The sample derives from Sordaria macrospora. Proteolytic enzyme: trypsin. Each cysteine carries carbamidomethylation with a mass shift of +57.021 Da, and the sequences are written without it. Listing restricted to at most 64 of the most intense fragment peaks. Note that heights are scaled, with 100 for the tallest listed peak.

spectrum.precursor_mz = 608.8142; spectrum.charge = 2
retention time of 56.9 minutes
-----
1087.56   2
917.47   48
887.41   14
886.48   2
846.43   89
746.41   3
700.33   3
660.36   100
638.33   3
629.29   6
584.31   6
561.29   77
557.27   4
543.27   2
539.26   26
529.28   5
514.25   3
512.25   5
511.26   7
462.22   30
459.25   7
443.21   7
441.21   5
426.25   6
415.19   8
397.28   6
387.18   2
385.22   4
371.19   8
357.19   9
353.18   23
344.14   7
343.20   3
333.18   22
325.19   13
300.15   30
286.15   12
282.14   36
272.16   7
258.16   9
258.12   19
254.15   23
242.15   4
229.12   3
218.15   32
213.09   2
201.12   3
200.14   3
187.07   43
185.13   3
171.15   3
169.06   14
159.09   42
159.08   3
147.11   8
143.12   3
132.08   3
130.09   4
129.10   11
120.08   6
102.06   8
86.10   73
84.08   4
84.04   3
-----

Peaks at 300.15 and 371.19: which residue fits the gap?
Delta = 71.04; match: alanine (A) (residue mass 71.04).

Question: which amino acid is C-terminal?
K (lysine).

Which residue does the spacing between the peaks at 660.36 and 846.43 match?
A difference of 186.07 is observed; it matches tryptophan (W), residue mass 186.08.

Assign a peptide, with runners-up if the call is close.
EGLAWVVEDAK 99%

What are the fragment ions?
E-H2O immonium at 84.04, K-NH3 immonium at 84.08, L/I immonium at 86.10, a(1) at 102.06, y(1)-H2O at 129.10, y(1)-NH3 at 130.09, y(1) at 147.11, a(2) at 159.08, W immonium at 159.09, b(2)-H2O at 169.06, int LA at 185.13, b(2) at 187.07, y(2)-H2O at 200.14, y(2)-NH3 at 201.12, y(2) at 218.15, int VE at 229.12, int GLA at 242.15, int AW at 258.12, int WV-CO at 258.16, a(3) at 272.16, b(3)-H2O at 282.14, int WV at 286.15, b(3) at 300.15, y(3) at 333.18, a(4) at 343.20, int VED at 344.14, b(4)-H2O at 353.18, int AWV at 357.19, b(4) at 371.19, int WVV at 385.22, int VVED at 443.21, y(4) at 462.22, a(5) at 529.28, b(5)-H2O at 539.26, b(5) at 557.27, y(5) at 561.29, b(6)-H2O at 638.33, y(6) at 660.36, y(7) at 846.43, y(8) at 917.47